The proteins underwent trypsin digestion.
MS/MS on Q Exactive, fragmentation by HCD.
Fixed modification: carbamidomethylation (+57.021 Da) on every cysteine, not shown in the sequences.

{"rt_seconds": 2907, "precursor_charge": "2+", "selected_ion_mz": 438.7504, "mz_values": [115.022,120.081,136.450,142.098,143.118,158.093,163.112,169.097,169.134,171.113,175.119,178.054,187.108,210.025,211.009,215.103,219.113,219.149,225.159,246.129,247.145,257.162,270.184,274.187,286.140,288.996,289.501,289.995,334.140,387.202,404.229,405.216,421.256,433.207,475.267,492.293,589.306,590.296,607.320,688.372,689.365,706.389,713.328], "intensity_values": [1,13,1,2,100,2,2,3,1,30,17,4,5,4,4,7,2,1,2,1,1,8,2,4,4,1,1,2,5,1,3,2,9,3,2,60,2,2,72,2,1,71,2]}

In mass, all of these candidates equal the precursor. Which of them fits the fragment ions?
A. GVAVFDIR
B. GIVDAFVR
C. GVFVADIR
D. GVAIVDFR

B: GIVDAFVR. Totals of matched b and y ions: 2 for A, 8 for B, 2 for C and 1 for D.

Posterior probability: 99%
Interpreted peaks:
* 175.12 = y1 +R
* 274.19 = y2 +V
* 421.26 = y3 +F
* 492.29 = y4 +A
* 607.32 = y5 +D
* 706.39 = y6 +V
* 171.11 = b2 +GI
* 270.18 = b3 +V
* 158.09 = y1-NH3
* 257.16 = y2-NH3
* 404.23 = y3-NH3
* 475.27 = y4-NH3
* 589.31 = y5-H2O
* 590.30 = y5-NH3
* 688.37 = y6-H2O
* 689.37 = y6-NH3
* 143.12 = a2
* 187.11 = int(VD-CO)
* 215.10 = int(VD)
* 219.11 = int(AF)
* 219.15 = int(FV-CO)
* 247.15 = int(FV)
* 286.14 = int(VDA)
* 334.14 = int(DAF)
* 433.21 = int(VDAF)
* 120.08 = immonium F